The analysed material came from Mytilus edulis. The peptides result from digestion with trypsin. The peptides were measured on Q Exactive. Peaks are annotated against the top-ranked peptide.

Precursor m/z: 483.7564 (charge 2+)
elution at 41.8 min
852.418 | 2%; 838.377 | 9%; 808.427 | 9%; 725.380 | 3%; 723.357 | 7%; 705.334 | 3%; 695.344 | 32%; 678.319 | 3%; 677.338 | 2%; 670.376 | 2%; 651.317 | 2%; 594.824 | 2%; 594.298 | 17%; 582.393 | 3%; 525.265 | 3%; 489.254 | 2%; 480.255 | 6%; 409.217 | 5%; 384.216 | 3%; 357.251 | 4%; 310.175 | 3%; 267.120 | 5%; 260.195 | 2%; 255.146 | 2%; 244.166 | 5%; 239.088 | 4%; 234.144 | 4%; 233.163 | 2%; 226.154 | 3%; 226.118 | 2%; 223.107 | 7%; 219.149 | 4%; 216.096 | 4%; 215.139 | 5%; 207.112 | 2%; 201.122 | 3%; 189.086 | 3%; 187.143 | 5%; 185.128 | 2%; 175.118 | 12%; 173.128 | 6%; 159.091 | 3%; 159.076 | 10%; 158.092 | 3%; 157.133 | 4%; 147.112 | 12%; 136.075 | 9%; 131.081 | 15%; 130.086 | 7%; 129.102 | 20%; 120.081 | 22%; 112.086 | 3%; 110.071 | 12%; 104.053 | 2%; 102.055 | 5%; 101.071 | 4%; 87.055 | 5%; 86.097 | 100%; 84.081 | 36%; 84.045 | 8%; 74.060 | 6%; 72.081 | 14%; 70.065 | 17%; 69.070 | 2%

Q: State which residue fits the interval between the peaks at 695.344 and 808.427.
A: Between the peaks lies a gap of 113.083, matching leucine or isoleucine (L/I), for which the residue mass is 113.084.

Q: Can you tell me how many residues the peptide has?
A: 9 residues.

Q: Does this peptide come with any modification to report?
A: No, there is none to report.

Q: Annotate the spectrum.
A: 175.118 is y1 | 409.217 is y3 | 480.255 is y4 | 594.298 is y5 | 695.344 is y6 | 808.427 is y7 | 159.076 is b2 | 158.092 is y1-17 | 677.338 is y6-18 | 678.319 is y6-17 | 131.081 is a2 | 244.166 is a3 | 157.133 is int(AI-28) | 185.128 is int(AI) | 187.143 is int(IT-28) | 215.139 is int(IT) | 216.096 is int(TN) | 74.060 is T immonium | 86.097 is L/I immonium | 87.055 is N immonium | 112.086 is R-17 immonium | 120.081 is F immonium

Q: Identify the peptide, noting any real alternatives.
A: {"SAITNASFR": "probable, 90%"}

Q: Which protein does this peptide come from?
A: FAM126 (MEDL_53461, A0A8S3UB80), residues 42 to 50.